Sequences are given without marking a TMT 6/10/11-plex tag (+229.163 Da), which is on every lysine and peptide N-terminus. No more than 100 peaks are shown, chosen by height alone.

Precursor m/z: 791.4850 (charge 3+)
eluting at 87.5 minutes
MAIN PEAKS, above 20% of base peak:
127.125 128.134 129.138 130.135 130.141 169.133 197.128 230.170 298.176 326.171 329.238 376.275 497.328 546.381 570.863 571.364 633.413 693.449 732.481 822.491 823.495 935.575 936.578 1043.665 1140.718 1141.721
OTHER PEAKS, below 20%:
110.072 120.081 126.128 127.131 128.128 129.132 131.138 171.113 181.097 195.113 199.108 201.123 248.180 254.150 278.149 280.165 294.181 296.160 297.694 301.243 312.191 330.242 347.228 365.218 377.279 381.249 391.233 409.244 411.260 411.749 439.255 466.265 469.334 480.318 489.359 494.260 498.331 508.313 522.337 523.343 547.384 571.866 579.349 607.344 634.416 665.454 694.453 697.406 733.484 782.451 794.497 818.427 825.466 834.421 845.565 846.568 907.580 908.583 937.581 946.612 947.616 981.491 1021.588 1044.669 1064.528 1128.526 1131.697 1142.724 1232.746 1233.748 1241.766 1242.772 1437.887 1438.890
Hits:
1. VPAPVEIPVTPPTLVSGLK (confidence 99%)
Formula: C106[13C]8H192N22[15N]2O29
Monoisotopic mass: 2371.4496 Da
Error: -6.9 ppm
Share of listed intensity explained: 89%
Bond coverage: 15 of 18
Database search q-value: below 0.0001
From protein: Titin (TTN, A0A5F5PKC5)
Protein positions: 791-809
Species: Equus caballus
Labelled peaks: 126.128 reporter ion, 127.125 reporter ion, 127.131 reporter ion, 128.128 reporter ion, 128.134 reporter ion, 129.132 reporter ion, 129.138 reporter ion, 130.135 reporter ion, 130.141 reporter ion, 131.138 reporter ion, 169.133 internal-PV-CO, 171.113 internal-GL, 181.097 internal-TP-H2O, 195.113 internal-PP, 197.128 internal-PV, 199.108 internal-TP, 201.123 internal-VT, 230.170 whole tag, 278.149 internal-TPP-H2O, 280.165 internal-PVT-H2O, 294.181 internal-PTL-H2O, 296.160 internal-TPP, 298.176 internal-PVT, 301.243 a(1), 312.191 internal-PTL, 326.171 internal-PVE, 329.238 b(1), 330.242 b(1) iso1, 365.218 internal-PAPV, 376.275 y(1), 377.279 y(1) iso1, 409.244 internal-PPTL, 411.260 internal-IPVT, 439.255 internal-PVEI, 469.334 a(3), 489.359 y(2), 494.260 internal-PAPVE, 497.328 b(3), 498.331 b(3) iso1, 508.313 internal-PPTLV, 522.337 y(8)++, 546.381 y(3), 547.384 y(3) iso1, 570.863 y(9)++, 571.364 y(9)++ iso1, 571.866 y(9)++ iso2, 607.344 internal-PAPVEI, 633.413 y(4), 634.416 y(4) iso1, 665.454 a(5), 693.449 b(5), 694.453 b(5) iso1, 732.481 y(5), 733.484 y(5) iso1, 794.497 a(6), 822.491 b(6), 823.495 b(6) iso1, 845.565 y(6), 846.568 y(6) iso1, 907.580 a(7), 908.583 a(7) iso1, 935.575 b(7), 936.578 b(7) iso1, 937.581 b(7) iso2, 946.612 y(7), 947.616 y(7) iso1, 1043.665 y(8), 1044.669 y(8) iso1, 1131.697 b(9), 1140.718 y(9), 1141.721 y(9) iso1, 1142.724 y(9) iso2, 1232.746 b(10), 1233.748 b(10) iso1, 1241.766 y(10), 1242.772 y(10) iso1, 1437.887 y(12), 1438.890 y(12) iso1

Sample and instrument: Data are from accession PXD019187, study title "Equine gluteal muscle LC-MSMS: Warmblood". Species: Equus caballus. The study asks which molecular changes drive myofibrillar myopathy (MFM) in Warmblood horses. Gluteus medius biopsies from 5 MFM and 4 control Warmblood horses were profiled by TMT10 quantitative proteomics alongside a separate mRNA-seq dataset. Conditions of this sample: strain: Warmblood; material: gluteus medius muscle; mixed groups: myofibrillar myopathy and control horses in one TMT10 set; extract: RIPA buffer protein extract, tryptic peptides. Digestion protease: trypsin. Measured on Q Exactive HF.